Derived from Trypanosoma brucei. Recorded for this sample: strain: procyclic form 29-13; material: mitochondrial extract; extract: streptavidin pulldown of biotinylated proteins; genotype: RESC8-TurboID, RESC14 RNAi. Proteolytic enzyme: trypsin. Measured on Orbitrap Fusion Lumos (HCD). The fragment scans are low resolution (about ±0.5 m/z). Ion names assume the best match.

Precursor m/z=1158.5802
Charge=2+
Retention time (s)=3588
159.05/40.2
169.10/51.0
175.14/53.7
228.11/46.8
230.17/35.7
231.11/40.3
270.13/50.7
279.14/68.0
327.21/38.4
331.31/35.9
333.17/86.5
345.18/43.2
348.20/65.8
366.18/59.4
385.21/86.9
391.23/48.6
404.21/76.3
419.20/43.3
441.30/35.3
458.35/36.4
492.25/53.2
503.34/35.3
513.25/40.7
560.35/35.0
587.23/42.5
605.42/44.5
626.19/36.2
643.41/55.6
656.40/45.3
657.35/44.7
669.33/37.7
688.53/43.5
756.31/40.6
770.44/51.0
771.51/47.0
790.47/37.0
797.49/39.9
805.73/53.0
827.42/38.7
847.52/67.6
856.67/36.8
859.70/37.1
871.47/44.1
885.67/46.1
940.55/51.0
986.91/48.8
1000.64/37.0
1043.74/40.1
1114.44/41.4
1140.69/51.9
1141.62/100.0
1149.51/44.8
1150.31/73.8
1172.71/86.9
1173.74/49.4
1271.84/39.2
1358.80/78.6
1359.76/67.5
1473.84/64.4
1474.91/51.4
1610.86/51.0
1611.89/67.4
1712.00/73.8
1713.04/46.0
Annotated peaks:
175.14,y1 +R
458.35,y4 +VIA
770.44,y7 +IAQ
885.67,y8 +D
1000.64,y9 +D
1172.71,y11 +TA
1271.84,y12 +V
1358.80,y13 +S
1473.84,y14 +D
1610.86,y15 +H
1712.00,y16 +T
856.67,y16^2+
1043.74,y19^2+ +NFL
231.11,b2 +TE
345.18,b3 +N
492.25,b4 +F
605.42,b5 +L
327.21,b3-H2O
1149.51,precursor-H2O^2+
1173.74,y11 iso1
1359.76,y13 iso1
1474.91,y14 iso1
1713.04,y16 iso1
Peptide: TENFLTHDSVTADDIAQVIAR
Probability correct: 99%
Elemental formula: C99H158N28O36
Explained intensity: 36%
Bonds covered: 14 of 20
Source protein: ATP-dependent Clp protease subunit, heat shock protein 78 (HSP78), putative (10C8.315, Q587G1)
Species: Trypanosoma brucei